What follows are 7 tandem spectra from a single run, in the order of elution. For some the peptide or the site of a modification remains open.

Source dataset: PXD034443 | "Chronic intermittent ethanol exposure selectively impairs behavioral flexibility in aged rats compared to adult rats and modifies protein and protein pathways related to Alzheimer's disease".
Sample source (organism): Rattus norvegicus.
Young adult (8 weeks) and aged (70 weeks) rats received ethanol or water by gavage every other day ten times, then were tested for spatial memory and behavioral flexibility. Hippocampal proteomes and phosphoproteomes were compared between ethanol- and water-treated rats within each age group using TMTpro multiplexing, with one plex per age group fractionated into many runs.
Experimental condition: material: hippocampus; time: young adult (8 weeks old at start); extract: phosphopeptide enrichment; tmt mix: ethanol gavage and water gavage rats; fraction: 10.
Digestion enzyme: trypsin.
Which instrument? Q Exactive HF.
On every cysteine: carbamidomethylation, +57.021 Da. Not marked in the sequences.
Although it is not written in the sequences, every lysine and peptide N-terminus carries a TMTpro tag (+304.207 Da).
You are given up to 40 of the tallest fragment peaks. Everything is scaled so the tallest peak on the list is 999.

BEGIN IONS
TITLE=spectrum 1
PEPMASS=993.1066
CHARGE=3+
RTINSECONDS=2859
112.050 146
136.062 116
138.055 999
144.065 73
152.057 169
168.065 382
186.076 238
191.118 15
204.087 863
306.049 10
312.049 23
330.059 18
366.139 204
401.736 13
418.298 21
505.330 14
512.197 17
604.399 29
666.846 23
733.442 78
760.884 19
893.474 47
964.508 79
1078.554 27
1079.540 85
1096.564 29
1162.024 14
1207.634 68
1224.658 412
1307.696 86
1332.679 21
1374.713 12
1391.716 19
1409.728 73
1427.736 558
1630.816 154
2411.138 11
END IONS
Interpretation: not identified

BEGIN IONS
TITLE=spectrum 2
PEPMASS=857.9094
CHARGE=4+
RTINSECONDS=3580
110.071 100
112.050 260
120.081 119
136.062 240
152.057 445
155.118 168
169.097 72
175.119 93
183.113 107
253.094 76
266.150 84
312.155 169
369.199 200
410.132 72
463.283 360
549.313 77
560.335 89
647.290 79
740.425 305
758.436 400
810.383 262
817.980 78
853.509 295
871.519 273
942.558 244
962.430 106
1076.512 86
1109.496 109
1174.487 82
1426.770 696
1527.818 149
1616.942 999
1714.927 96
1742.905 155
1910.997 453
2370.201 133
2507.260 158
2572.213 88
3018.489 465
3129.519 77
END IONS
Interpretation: unknown

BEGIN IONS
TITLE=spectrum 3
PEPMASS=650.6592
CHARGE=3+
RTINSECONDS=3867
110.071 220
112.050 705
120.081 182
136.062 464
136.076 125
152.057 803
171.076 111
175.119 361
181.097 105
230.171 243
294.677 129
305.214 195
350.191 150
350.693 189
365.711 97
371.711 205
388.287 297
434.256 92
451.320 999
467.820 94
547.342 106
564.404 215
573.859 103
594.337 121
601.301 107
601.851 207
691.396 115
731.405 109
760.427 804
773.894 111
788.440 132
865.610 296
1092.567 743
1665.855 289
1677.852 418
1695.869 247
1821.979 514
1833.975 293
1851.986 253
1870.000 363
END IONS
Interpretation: no reliable match

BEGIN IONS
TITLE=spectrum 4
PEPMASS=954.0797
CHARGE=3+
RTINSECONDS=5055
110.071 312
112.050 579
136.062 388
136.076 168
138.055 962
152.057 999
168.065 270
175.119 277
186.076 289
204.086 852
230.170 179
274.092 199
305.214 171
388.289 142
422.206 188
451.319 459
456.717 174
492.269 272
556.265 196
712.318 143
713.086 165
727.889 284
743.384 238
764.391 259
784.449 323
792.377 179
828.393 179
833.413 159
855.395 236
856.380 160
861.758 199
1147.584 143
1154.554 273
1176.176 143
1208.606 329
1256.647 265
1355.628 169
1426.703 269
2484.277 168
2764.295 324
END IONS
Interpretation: no confident match

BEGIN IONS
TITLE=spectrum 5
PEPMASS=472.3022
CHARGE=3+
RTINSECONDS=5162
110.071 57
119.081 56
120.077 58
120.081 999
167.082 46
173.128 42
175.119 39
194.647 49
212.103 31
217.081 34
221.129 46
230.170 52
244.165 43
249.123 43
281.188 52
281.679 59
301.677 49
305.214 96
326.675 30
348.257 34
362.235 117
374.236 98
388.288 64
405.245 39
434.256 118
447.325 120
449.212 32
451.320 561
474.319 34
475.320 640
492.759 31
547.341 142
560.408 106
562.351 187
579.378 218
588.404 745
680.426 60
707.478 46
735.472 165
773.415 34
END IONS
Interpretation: not identified

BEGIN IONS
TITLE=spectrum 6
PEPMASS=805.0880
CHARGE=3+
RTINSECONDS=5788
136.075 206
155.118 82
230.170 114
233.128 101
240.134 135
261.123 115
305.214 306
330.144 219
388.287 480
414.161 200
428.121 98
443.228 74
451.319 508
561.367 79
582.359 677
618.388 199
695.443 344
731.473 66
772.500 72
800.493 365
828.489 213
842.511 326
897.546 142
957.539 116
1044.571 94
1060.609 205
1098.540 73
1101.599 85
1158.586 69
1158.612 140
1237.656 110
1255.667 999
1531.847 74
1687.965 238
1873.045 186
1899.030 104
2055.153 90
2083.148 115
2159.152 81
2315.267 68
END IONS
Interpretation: unknown

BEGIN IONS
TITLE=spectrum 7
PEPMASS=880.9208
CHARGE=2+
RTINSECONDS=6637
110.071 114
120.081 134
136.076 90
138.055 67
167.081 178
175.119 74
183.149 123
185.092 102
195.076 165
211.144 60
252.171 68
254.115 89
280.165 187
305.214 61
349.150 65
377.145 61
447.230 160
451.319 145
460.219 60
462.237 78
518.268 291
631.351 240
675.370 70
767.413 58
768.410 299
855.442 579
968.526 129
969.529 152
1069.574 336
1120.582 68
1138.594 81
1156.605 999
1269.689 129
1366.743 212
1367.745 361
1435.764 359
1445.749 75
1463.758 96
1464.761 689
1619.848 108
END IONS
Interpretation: unknown